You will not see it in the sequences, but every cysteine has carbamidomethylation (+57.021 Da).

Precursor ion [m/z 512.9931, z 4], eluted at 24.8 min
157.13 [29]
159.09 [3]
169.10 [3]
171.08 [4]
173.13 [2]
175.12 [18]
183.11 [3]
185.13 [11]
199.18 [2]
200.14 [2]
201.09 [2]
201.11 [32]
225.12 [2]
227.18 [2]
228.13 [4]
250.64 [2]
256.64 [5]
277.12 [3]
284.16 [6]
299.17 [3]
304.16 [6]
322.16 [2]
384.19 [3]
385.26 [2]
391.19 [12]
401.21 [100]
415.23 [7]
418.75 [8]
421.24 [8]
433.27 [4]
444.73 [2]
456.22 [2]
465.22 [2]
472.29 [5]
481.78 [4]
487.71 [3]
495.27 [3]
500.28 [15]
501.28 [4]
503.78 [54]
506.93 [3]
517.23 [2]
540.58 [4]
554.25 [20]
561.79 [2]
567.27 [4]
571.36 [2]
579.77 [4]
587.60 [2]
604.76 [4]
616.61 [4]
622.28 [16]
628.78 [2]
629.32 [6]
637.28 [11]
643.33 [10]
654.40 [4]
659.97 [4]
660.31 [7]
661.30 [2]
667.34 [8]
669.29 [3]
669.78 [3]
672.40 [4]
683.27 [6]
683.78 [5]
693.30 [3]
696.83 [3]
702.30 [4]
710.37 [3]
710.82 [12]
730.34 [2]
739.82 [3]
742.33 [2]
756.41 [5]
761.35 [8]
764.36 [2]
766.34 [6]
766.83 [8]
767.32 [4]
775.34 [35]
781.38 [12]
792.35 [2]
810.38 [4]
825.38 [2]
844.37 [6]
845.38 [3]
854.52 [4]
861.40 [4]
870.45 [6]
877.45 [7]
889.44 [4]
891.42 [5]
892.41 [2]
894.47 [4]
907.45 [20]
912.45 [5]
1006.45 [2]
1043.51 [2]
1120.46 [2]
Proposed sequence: ALNMHYNKAN(deam)DFEVPER [0.98]
Modified residues: deamidation on N10
Calculated monoisotopic mass: 2047.9422 Da
Precursor mass error: +0.5 ppm
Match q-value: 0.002
Source protein: Prospero homeobox protein 1 (Prox1, P48437)
Residues: 664-680
Species: Mus musculus
Precursor neutral mass: 2047.943 Da
Peak annotations: 157.13 (a2) | 175.12 (y1) | 185.13 (b2) | 200.14 (int KA) | 201.11 (y3 2+) | 228.13 (int LN) | 250.64 (y4 2+) | 277.12 (int FE) | 299.17 (b3) | 304.16 (y2) | 384.19 (y3-NH3) | 401.21 (y3) | 500.28 (y4) | 517.23 (b13 3+) | 540.58 (y13 3+) | 567.27 (b5) | 579.77 (b10 2+) | 622.28 (y15 3+) | 628.78 (b11-NH3 2+) | 629.32 (y5) | 637.28 (b11 2+) | 659.97 (y16 3+) | 660.31 (y11 2+) | 702.30 (b12-NH3 2+) | 710.82 (b12 2+) | 730.34 (b6) | 766.34 (b13-H2O 2+) | 766.83 (b13-NH3 2+) | 775.34 (b13 2+) | 810.38 (y13 2+) | 844.37 (b7) | 891.42 (y7) | 1006.45 (y8) | 1043.51 (b9)

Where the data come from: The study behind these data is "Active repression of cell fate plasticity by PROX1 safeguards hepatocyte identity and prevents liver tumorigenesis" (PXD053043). This sample is of Mus musculus origin. The study asks whether lineage-specific repressors such as PROX1 actively suppress alternative cell fates to safeguard hepatocyte identity and prevent liver cancer. For the proteomics part, PROX1 was immunoprecipitated from nuclear lysates of mouse liver and hippocampus, with control IgG pull-downs, to identify PROX1 interaction partners. Experimental condition: strain: C57BL/6N; extract: nuclear lysate immunoprecipitation. Proteolysis: trypsin. Which instrument and fragmentation? Orbitrap Exploris 480 and HCD.